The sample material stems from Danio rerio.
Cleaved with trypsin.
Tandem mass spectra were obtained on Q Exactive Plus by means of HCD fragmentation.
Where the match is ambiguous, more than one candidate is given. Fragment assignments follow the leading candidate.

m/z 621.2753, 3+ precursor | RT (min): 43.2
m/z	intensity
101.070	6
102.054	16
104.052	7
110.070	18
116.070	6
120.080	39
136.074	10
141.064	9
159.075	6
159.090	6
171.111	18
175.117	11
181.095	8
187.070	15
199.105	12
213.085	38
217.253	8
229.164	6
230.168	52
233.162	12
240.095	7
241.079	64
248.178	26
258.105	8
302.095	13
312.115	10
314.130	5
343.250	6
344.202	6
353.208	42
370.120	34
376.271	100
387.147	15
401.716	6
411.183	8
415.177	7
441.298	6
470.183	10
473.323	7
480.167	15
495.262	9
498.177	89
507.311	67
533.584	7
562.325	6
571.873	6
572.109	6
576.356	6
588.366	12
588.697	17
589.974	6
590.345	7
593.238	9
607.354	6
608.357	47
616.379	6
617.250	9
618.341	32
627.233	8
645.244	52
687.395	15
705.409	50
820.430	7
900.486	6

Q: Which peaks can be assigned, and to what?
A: 376.271 y1; 498.177 b4-H3PO4; 507.311 y2; 241.079 b2-H3PO4; 230.168 cleaved tag; 645.244 b5-H3PO4; 705.409 y4; 608.357 y3; 353.208 y4^2; 120.080 Imm-F; 213.085 int(DP); 370.120 b3-H3PO4; 171.111 int(LG); 102.054 Imm-E; 387.147 int(EEQ); 687.395 y4-H2O; 187.070 int(GE); 302.095 int(GED); 199.105 int(PT); 181.095 int(PT-H2O); 258.105 int(EQ); 240.095 int(EQ-H2O); 820.430 y5; 104.052 Imm-M; 415.177 int(LGED); 590.345 y3-H2O; 344.202 y4-H2O^2; 101.070 Imm-Q; 159.075 int(GE-CO); 401.716 y5-H2O^2; 314.130 int(DPT)

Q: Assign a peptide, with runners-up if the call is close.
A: (ac)-S(ph)EEQFLGEDPTMK(tmt), almost certain, 99%

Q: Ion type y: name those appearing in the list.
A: y1, y2, y3, y4 and y5.